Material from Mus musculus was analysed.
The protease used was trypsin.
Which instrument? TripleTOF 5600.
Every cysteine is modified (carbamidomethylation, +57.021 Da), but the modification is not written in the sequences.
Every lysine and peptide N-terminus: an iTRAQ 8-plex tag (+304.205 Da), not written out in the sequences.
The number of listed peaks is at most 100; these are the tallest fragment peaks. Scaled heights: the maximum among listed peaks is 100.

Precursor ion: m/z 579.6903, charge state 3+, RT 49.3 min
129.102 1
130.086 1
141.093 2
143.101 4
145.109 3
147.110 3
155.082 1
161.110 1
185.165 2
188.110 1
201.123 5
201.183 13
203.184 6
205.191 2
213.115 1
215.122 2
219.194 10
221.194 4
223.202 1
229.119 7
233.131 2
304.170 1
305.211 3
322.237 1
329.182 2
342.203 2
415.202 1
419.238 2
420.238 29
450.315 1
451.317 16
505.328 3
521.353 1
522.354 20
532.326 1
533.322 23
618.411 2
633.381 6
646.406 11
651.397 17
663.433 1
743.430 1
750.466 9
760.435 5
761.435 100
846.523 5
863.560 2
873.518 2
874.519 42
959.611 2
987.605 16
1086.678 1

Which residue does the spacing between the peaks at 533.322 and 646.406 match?
The residue mass of leucine or isoleucine (L/I) is 113.084, which matches the gap of 113.084.

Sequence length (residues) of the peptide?
10 amino acid residues.

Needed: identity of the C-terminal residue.
Residue: lysine (K).

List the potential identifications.
DLLDLLVEAK - 99%

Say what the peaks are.
451.317 [y1]; 522.354 [y2]; 651.397 [y3]; 750.466 [y4]; 420.238 [b1]; 533.322 [b2]; 646.406 [b3]; 761.435 [b4]; 874.519 [b5]; 987.605 [b6]; 1086.678 [b7]; 633.381 [y3-H2O]; 846.523 [y5-NH3]; 959.611 [y6-NH3]; 743.430 [b4-H2O]; 505.328 [a2]; 618.411 [a3]; 201.123 [internal LD-CO]; 229.119 [internal LD]; 342.203 [internal LLD]; 305.211 [cleaved tag]